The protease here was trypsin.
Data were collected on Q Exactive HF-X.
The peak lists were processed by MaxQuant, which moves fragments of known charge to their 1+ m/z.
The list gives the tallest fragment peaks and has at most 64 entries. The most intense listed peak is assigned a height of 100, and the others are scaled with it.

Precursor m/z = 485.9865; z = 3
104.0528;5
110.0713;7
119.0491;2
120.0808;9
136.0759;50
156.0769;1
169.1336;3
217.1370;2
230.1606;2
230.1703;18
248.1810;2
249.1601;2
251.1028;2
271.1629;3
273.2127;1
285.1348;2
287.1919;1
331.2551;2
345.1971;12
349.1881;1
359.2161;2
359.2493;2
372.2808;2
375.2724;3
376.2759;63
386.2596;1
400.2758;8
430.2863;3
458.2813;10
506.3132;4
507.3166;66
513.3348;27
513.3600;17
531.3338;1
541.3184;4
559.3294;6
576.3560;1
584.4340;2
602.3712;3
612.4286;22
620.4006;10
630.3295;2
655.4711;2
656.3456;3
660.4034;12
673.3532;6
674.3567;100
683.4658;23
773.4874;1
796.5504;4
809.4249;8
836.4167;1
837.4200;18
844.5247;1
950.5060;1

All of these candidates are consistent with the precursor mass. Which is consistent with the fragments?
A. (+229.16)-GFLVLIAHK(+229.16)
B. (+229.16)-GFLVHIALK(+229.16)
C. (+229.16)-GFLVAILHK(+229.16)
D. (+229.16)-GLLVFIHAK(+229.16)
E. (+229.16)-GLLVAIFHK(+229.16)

(+229.16)-GLLVAIFHK(+229.16), listed as E. Matched b and y ion counts: 3 for A, 2 for B, 3 for C, 6 for D and 11 for E.

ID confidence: 99%
Marked peaks:
376.2759,y1
513.3348,y2
683.4658,b5
612.4286,b4
230.1703,cleaved tag
513.3600,b3
660.4034,y3
120.0808,immonium F
400.2758,b2
110.0713,immonium H
796.5504,b6
372.2808,a2
584.4340,a4
359.2493,y1-17
655.4711,a5
287.1919,b1
844.5247,y5
773.4874,y4